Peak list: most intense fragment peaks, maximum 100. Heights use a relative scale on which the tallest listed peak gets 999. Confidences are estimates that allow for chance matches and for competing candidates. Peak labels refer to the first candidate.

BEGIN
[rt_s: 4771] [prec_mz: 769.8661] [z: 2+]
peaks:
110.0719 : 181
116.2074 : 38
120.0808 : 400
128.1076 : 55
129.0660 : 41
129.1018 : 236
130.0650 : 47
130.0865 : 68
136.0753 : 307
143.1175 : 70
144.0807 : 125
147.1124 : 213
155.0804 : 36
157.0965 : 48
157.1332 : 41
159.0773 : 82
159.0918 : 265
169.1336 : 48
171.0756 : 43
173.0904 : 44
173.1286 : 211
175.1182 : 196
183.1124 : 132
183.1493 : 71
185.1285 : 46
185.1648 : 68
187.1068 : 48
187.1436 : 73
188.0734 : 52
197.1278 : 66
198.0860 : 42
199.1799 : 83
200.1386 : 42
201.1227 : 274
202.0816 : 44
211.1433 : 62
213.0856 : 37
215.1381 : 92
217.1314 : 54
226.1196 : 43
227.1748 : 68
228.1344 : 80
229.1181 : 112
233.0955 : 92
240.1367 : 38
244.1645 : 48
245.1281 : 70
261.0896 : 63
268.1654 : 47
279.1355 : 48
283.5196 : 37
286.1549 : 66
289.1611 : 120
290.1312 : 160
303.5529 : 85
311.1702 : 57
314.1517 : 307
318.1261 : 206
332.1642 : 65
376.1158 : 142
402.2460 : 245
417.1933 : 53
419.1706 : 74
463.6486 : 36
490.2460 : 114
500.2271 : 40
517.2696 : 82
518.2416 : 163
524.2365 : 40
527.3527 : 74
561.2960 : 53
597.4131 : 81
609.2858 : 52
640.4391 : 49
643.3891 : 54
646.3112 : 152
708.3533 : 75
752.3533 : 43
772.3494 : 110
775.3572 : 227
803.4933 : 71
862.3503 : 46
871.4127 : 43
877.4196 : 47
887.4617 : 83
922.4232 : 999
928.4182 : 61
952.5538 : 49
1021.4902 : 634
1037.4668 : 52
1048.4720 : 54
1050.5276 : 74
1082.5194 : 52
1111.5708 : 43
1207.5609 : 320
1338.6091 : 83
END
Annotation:
175.1182 y1 +R
289.1611 y3 +GG
402.2460 y4 +I
517.2696 y5 +D
646.3112 y6 +E
775.3572 y7 +E
922.4232 y8 +F
1021.4902 y9 +V
1207.5609 y10 +W
1338.6091 y11 +M
201.1227 b2 +VT
332.1642 b3 +M
518.2416 b4 +W
183.1124 b2-H2O
314.1517 b3-H2O
500.2271 b4-H2O
173.1286 a2
490.2460 a4
228.1344 int(IGG)
229.1181 int(DI)
233.0955 int(TM)
286.1549 int(WV)
290.1312 int(MW-CO)
318.1261 int(MW)
417.1933 int(MWV)
419.1706 int(TMW)
120.0808 immonium F
159.0918 immonium W
Best match: VTMWVFEEDIGGR (confidence 99%)
PTMs: none
Theoretical neutral mass: 1537.7235 Da
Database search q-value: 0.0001
Protein: Glycerol-3-phosphate dehydrogenase [NAD(+)], cytoplasmic (GPD1, Q5EA88)
Position in protein: 36-48
Protein's organism: Bos taurus
Measured neutral mass: 1537.718 Da
Order taken from the database: V1-T2

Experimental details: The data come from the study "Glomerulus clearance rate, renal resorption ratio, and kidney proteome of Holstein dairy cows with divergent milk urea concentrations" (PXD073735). The analysed material came from Bos taurus. Sample conditions: strain: German Holstein; material: kidney cortex and medulla; medium: total mixed ration, 15% crude protein. Peptides were produced with trypsin as the protease. The instrument used was Q Exactive HF.